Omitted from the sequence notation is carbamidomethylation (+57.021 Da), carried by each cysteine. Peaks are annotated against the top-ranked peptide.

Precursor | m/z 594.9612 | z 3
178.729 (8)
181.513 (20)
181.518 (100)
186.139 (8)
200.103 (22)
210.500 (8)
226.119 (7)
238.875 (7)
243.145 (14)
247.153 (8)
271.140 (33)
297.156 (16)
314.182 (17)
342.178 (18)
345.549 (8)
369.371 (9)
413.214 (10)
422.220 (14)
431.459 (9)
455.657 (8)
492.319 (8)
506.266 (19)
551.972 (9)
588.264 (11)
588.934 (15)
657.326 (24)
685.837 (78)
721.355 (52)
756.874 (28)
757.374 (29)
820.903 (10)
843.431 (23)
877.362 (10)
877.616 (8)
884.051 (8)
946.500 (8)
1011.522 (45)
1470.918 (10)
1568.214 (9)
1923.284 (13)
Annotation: 843.43 [y8], 422.22 [y8++], 1011.52 [y10 +PA], 506.27 [y10++], 657.33 [y14++], 685.84 [y15++ +G], 721.36 [y16++ +A], 756.87 [y17++ +A], 820.90 [y19++ +GA], 200.10 [b3 +AAG], 271.14 [b4 +A], 342.18 [b5 +A], 413.21 [b6 +A], 243.15 [y4-H2O++], 314.18 [a5], 226.12 [PAG internal], 297.16 [APAG internal], 757.37 [y17++ isotope]
Leading candidate: AAGAAAGGGSTPAPAGDKAER (confidence 0.90)
Modifications: none; Molecular formula: C72H119N25O28; Calculated mass: 1781.8656 Da; Error: -2.2 ppm; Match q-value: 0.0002; Source protein: THO complex subunit 2 (CHLRE_12g507700v5, A0A2K3D2S9); Species: Chlamydomonas reinhardtii

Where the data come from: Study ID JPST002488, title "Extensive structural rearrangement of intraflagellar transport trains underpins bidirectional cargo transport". Material from Chlamydomonas reinhardtii was analysed. Sample conditions: strain: CC-4422 (dhc1b-3, mt+); genotype: dhc1b-3 temperature-sensitive dynein-2 heavy chain mutant; material: cilia; treatment: 34 °C for 10 hours, in situ DSSO cross-linking; medium: Tris-acetate-phosphate (TAP); extract: DSSO cross-linked peptides, size exclusion chromatography fraction; fraction: SEC C4. The sample was digested using trypsin. Data acquired on Orbitrap Eclipse.